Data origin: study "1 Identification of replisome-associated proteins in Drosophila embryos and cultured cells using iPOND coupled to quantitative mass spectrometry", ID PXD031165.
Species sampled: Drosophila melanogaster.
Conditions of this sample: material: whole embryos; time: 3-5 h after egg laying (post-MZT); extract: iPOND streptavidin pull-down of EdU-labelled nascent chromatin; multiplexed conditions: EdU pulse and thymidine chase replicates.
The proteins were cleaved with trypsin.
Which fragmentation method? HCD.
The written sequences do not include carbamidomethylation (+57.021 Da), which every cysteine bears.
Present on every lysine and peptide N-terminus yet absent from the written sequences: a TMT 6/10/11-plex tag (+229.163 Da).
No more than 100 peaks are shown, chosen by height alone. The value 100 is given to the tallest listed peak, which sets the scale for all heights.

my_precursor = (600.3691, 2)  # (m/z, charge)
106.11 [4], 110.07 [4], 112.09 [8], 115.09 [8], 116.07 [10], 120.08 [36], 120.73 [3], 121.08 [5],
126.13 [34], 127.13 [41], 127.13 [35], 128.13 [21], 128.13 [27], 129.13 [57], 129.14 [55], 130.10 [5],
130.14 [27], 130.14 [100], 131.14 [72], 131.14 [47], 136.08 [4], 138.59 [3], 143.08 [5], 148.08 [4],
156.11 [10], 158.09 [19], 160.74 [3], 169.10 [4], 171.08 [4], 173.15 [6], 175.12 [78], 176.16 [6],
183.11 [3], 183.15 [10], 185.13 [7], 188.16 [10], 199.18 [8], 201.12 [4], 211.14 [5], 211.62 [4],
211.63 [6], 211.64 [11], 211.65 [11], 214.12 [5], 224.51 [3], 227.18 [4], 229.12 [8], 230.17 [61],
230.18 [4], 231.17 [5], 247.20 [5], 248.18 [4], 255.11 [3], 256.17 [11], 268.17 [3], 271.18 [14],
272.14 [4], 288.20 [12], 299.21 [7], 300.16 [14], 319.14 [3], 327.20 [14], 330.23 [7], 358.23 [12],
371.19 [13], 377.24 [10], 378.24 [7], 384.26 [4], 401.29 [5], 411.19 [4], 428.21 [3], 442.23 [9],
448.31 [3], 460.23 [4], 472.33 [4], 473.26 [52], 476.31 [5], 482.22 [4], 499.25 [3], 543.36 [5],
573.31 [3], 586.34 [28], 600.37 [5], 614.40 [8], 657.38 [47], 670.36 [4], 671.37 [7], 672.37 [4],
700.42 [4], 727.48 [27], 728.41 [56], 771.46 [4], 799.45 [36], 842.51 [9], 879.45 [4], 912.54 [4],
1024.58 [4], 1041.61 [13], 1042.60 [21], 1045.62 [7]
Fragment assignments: 112.09 -> imm R-NH3, 115.09 -> int AA-CO, 126.13 -> tag reporter, 127.13 -> tag reporter, 127.13 -> tag reporter, 128.13 -> tag reporter, 128.13 -> tag reporter, 129.13 -> tag reporter, 129.14 -> tag reporter, 130.14 -> tag reporter, 130.14 -> tag reporter, 131.14 -> tag reporter, 131.14 -> tag reporter, 143.08 -> int AA, 158.09 -> y1-NH3+, 175.12 -> y1+, 185.13 -> int LA, 199.18 -> int IL-CO, 201.12 -> int DL-CO, 214.12 -> int AAA, 227.18 -> int IL, 229.12 -> int DL, 230.17 -> tag ion, 231.17 -> tag ion iso1, 256.17 -> int LAA, 271.18 -> y2-NH3+, 288.20 -> y2+, 300.16 -> int DLA, 327.20 -> int LAAA, 330.23 -> a1+, 358.23 -> b1+, 371.19 -> int DLAA, 384.26 -> y3-NH3+, 401.29 -> y3+, 472.33 -> y4+, 473.26 -> b2+, 543.36 -> y5+, 586.34 -> b3+, 600.37 -> prec++, 614.40 -> y6+, 657.38 -> b4+, 700.42 -> a5+, 727.48 -> y7+, 728.41 -> b5+, 771.46 -> a6+, 799.45 -> b6+, 842.51 -> y8+, 912.54 -> b7+
Candidate sequences:
1. QDLAAAILR, very strong
Mods: only the fixed ones
Calculated mass: 1198.7237 Da
Explained intensity: 78%
Cleavages seen: 8 of 8
Order not fixed by the main ion series: none